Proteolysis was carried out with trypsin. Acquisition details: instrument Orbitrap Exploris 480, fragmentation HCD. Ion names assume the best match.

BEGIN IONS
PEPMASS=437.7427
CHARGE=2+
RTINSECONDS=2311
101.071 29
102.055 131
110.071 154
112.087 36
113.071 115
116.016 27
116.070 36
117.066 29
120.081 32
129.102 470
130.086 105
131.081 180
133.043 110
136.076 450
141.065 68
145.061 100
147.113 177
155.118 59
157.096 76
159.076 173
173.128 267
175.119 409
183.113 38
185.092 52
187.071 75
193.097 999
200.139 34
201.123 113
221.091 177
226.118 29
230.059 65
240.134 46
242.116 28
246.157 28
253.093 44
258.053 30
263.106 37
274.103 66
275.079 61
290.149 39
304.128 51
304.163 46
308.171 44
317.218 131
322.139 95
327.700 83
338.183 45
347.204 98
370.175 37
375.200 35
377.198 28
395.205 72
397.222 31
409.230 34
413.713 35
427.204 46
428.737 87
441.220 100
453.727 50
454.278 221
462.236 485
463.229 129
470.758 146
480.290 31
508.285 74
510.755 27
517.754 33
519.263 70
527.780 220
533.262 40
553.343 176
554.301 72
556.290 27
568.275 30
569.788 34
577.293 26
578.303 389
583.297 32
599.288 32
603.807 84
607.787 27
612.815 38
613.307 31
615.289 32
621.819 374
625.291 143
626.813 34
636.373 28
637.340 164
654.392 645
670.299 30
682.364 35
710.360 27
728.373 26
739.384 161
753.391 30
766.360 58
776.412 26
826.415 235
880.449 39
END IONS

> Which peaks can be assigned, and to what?
ion	m/z
imm H	110.071
y1-18	129.102
y1-17	130.086
imm Y	136.076
y1	147.113
a2	193.097
b2	221.091
b3-18	304.128
internal HGI	308.171
y3	317.218
b3	322.139
y6^2+	327.700
internal TVH	338.183
internal TVHG	395.205
y7^2+	409.230
p-18^2+	428.737
y4	454.278
y5	553.343
b6	615.289
y6-18	636.373
y6	654.392
b7-18	710.360
b7	728.373

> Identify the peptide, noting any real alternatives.
1. GYTVHGIK | near certain
Probably mixed in: LSGEPSGQLHER, charge 3, m/z 437.22; its peaks: y1 175.119, b2 201.123, y2 304.163, y3 441.220, y4 554.301, y5 682.364, y6 739.384, y7 826.415